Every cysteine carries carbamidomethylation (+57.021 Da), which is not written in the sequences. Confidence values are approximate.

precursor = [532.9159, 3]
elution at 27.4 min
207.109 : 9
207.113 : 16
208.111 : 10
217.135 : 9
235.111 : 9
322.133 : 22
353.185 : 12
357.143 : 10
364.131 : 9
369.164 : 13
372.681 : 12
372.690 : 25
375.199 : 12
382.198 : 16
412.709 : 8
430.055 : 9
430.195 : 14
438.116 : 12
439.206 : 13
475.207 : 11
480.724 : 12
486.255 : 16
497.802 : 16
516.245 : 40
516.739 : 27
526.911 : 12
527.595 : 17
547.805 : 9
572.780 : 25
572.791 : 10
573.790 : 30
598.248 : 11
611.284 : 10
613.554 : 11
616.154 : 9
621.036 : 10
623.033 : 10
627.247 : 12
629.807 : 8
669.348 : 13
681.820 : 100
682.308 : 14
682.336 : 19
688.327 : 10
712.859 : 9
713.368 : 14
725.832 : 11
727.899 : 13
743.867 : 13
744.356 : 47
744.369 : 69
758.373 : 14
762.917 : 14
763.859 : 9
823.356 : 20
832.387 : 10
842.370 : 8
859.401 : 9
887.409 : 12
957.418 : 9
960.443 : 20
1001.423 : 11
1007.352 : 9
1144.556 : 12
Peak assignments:
744.369 → y6
372.690 → y6++
859.401 → y7
430.195 → y7++
960.443 → y8
480.724 → y8++
516.245 → y9++
1144.556 → y10
572.780 → y10++
681.820 → y12++
235.111 → b2
842.370 → y7-NH3
207.113 → a2
526.911 → parent-H2O+++
Candidates: {"AYSMIATDPDNRDK": "strong"}
PTMs: none
Chemical formula: C66H105N19O25S
Intensity explained: 36%
Bonds covered: 6 of 13
Protein: GTP-binding protein (NEF87_000729, A0ABY6HPQ2)
Protein positions: 253-266
Precursor neutral mass: 1595.726 Da
Stretches of unproven order: A1-Y2, S3-M4, P9-K14

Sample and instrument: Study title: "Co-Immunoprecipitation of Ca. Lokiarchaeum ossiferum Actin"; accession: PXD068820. The biological material was derived from Candidatus Lokiarchaeum ossiferum. Sample conditions: material: formaldehyde-crosslinked cell lysate; treatment: IgG beads (control); extract: immunoprecipitation, on-bead digest. Protease: trypsin. Acquisition instrument: timsTOF HT.